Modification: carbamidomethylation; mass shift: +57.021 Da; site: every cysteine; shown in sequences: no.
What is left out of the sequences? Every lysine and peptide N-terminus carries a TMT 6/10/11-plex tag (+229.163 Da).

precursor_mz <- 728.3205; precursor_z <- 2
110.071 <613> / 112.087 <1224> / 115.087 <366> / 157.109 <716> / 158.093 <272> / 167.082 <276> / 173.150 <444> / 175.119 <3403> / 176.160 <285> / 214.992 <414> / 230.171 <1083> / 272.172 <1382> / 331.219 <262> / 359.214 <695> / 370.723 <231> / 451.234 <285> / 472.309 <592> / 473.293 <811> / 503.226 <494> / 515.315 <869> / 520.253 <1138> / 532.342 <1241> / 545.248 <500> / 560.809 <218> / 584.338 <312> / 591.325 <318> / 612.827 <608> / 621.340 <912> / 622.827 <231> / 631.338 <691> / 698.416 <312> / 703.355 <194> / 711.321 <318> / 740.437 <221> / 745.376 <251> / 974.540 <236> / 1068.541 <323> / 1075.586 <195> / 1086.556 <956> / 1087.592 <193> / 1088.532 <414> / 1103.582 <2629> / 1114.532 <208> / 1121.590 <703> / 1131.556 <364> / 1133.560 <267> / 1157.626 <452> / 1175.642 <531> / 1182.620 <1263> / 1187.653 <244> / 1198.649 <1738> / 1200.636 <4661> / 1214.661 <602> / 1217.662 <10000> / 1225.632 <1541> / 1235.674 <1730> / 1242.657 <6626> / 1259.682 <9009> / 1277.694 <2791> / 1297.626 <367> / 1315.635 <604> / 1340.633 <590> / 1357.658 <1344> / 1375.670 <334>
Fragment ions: y1 (175.12); y3 (451.23); b1 (359.21); b2 (515.32); y1-H2O (157.11); y1-NH3 (158.09); y4-H3PO4 (520.25); b3-H3PO4 (584.34); b4-H3PO4 (740.44); b4-H3PO4++ (370.72); a1 (331.22); imm. R-NH3 (112.09); tag ion (230.17)
Candidate sequences:
1) ERS(ph)RS(ph)FER 90%
Modified residues: phosphorylation on S3 and phosphorylation on S5
Theoretical neutral mass: 1454.6271 Da
Precursor error: -0.5 ppm
Share of listed intensity explained: 15%
Bonds covered: 4 of 7
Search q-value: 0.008
Taxon: Homo sapiens
Observed mass: 1454.626 Da
Order taken from the database: S3-S5, F6-E7

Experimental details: The sample derives from Homo sapiens. The sample: strain: iPSC line with NKX2-1 GFP and SFTPC tdTomato reporters; material: iPSC-derived alveolar epithelial type 2 cells; genotype: doxycycline-inducible KRAS G12D in AAVS1; extract: phosphopeptide enrichment; tmt mix: doxycycline vs vehicle. The proteins underwent trypsin digestion. Measurements were performed with Q Exactive HF-X as the instrument. The peak lists were processed by MaxQuant, which moves fragments of known charge to their 1+ m/z.